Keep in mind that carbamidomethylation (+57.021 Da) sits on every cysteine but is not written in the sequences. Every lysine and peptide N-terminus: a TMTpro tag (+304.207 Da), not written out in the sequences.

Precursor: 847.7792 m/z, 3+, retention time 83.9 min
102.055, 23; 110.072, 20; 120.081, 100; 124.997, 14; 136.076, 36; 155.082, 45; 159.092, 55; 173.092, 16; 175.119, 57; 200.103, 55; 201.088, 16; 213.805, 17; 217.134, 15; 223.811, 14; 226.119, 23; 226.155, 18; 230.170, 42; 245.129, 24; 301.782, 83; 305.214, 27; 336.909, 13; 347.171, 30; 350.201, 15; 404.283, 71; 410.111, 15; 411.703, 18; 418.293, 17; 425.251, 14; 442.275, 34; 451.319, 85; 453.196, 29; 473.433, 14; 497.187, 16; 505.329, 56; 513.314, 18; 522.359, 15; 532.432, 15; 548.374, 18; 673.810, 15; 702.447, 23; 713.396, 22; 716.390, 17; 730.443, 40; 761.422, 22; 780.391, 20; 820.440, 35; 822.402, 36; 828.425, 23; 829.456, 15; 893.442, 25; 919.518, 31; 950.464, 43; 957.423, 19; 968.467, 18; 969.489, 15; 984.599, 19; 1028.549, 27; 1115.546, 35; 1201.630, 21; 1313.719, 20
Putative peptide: VCTDSTFLITATVDEAAPGLR
Reliability: near certain
Calculated monoisotopic mass: 2540.3117 Da
Cleavages seen: 11 of 20
Stretches of unproven order: C2-D4, S5-T6, I9-A11, T12-V13, E15-A16, P18-L20
Interpreted peaks:
102.055, 23 (imm E); 110.072, 20 (none); 120.081, 100 (imm F); 124.997, 14 (none); 136.076, 36 (none); 155.082, 45 (none); 159.092, 55 (none); 173.092, 16 (none); 175.119, 57 (y1); 200.103, 55 (none); 201.088, 16 (none); 213.805, 17 (none); 217.134, 15 (none); 223.811, 14 (none); 226.119, 23 (internal APG); 226.155, 18 (none); 230.170, 42 (none); 245.129, 24 (none); 301.782, 83 (none); 305.214, 27 (whole tag); 336.909, 13 (none); 347.171, 30 (none); 350.201, 15 (none); 404.283, 71 (b1); 410.111, 15 (none); 411.703, 18 (none); 418.293, 17 (none); 425.251, 14 (y4-17); 442.275, 34 (y4); 451.319, 85 (none); 453.196, 29 (none); 473.433, 14 (none); 497.187, 16 (none); 505.329, 56 (none); 513.314, 18 (y5); 522.359, 15 (none); 532.432, 15 (none); 548.374, 18 (none); 673.810, 15 (none); 702.447, 23 (none); 713.396, 22 (y7); 716.390, 17 (none); 730.443, 40 (none); 761.422, 22 (none); 780.391, 20 (b4); 820.440, 35 (none); 822.402, 36 (none); 828.425, 23 (y8); 829.456, 15 (y16-17^2+); 893.442, 25 (none); 919.518, 31 (none); 950.464, 43 (b6-18); 957.423, 19 (none); 968.467, 18 (b6); 969.489, 15 (none); 984.599, 19 (none); 1028.549, 27 (y10); 1115.546, 35 (b7); 1201.630, 21 (none); 1313.719, 20 (y13)

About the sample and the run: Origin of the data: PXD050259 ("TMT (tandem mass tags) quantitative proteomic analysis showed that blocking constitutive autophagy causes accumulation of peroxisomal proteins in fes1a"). Species of origin: Arabidopsis thaliana. Sample details: material: seedlings; medium: MS solid medium. Protease used: trypsin. The fragmentation method was HCD, and the measurements were made on Q Exactive HF.